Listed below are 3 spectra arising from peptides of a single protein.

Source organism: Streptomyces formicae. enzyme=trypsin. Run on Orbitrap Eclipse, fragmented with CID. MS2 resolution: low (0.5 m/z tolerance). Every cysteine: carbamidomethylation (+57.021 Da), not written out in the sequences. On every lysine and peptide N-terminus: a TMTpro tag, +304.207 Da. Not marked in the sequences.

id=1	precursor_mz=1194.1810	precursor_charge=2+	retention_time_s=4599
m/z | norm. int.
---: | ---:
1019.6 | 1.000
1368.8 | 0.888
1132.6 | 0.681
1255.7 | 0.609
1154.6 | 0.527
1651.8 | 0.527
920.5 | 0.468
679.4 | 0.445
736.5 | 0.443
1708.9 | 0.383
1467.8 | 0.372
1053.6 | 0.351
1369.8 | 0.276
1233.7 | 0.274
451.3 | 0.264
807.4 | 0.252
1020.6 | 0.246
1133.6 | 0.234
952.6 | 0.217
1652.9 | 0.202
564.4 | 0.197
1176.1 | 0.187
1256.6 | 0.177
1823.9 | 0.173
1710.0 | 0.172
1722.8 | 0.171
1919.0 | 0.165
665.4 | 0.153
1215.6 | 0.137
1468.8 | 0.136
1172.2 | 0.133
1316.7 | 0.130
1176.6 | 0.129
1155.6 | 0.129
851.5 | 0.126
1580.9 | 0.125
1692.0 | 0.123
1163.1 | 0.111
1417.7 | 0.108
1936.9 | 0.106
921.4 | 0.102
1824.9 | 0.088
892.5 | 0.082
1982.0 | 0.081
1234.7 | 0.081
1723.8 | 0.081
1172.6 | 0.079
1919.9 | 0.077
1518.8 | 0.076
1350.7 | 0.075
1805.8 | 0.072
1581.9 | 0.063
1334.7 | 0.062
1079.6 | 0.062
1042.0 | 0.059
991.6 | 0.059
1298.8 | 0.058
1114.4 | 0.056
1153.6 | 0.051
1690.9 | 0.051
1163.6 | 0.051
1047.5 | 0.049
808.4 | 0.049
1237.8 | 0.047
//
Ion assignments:
451.3  y1 +K
665.4  y3 +TL
736.5  y4 +A
851.5  y5 +D
952.6  y6 +T
1053.6  y7 +T
1154.6  y8 +T
1255.7  y9 +T
1368.8  y10 +L
1467.8  y11 +V
1580.9  y12 +L
1708.9  y13 +Q
1982.0  y16 +GTD
679.4  b4
807.4  b5 +Q
920.5  b6 +L
1019.6  b7 +V
1132.6  b8 +L
1233.7  b9 +T
1334.7  b10 +T
1651.8  b13 +TTD
1722.8  b14 +A
1936.9  b16 +TL
1237.8  y9-H2O
1350.7  y10-H2O
1690.9  y13-H2O
1692.0  y13-NH3
1215.6  b9-H2O
1316.7  b10-H2O
1417.7  b11-H2O
1518.8  b12-H2O
1805.8  b15-H2O
1919.0  b16-H2O
892.5  a6
564.4  y2 or b3
1823.9  b15 or y14
808.4  b5 M+1
921.4  b6 M+1
1020.6  b7 M+1
1133.6  b8 M+1
1155.6  y8 M+1
1234.7  b9 M+1
1256.6  y9 M+1
1369.8  y10 M+1
1468.8  y11 M+1
1581.9  y12 M+1
1652.9  b13 M+1
1710.0  y13 M+1
1723.8  b14 M+1
1919.9  b16-H2O M+1
Potential peptides:
- TGTDQLVLTTTTDATLK (almost certain)

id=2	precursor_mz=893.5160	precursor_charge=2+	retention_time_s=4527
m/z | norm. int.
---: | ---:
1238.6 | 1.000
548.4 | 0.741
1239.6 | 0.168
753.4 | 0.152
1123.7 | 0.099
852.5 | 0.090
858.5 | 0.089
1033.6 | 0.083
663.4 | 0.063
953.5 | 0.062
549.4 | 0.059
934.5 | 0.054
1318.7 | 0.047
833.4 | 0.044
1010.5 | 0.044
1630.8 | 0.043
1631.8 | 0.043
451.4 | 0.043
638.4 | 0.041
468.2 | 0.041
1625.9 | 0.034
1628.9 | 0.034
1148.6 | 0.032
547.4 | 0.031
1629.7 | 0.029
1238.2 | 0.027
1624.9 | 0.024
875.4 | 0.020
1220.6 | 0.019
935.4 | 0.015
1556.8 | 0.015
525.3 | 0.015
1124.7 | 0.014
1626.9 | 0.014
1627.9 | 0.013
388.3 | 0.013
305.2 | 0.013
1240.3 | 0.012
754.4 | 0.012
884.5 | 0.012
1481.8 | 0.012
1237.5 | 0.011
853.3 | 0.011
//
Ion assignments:
451.4  y1 +K
548.4  y2 +P
663.4  y3 +D
833.4  y5 +GI
934.5  y6 +T
1033.6  y7 +V
1148.6  y8 +D
1318.7  y10 +GI
525.3  b2 +YG
638.4  b3 +I
753.4  b4 +D
852.5  b5 +V
953.5  b6 +T
1010.5  b7 +G
1123.7  b8 +I
1238.6  b9 +D
1220.6  b9-H2O
549.4  y2 M+1
754.4  b4 M+1
1124.7  b8 M+1
1239.6  b9 M+1
Potential peptides:
- YGIDVTGIDPK (almost certain)

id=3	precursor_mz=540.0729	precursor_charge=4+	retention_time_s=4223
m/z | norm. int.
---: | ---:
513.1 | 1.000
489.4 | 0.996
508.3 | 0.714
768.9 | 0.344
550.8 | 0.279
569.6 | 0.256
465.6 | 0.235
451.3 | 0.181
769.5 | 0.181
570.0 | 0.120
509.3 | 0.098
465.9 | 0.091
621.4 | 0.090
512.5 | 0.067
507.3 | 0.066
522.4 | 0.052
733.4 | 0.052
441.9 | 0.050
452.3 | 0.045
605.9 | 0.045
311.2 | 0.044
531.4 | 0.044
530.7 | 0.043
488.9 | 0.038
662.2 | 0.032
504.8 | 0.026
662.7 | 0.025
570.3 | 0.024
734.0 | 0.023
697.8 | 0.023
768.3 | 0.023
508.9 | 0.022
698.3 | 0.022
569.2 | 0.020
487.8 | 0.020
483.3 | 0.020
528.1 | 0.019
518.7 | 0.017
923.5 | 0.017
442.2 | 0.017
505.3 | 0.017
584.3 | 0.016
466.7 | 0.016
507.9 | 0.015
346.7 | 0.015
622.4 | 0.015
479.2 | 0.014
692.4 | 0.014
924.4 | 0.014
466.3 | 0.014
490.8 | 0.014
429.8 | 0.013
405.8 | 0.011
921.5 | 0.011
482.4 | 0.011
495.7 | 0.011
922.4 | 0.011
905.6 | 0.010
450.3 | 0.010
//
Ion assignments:
451.3  y1 +K
508.3  y2 +G
621.4  y3 +L
311.2  y3++
605.9  b6++
662.7  b7++ +I
697.8  b8++ +A
733.4  b9++ +A
768.9  b10++ +A
452.3  y1 M+1
622.4  y3 M+1
Potential peptides:
- DAGDKDIAAALGK (almost certain)

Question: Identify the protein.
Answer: L-proline glycine betaine binding ABC transporter protein ProX (KY5_4464, A0A291QCY5).

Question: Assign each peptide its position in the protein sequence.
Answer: YGIDVTGIDPK (197-207), TGTDQLVLTTTTDATLK (220-236), DAGDKDIAAALGK (263-275).

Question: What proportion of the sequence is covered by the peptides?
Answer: 41 of 316 residues (13%).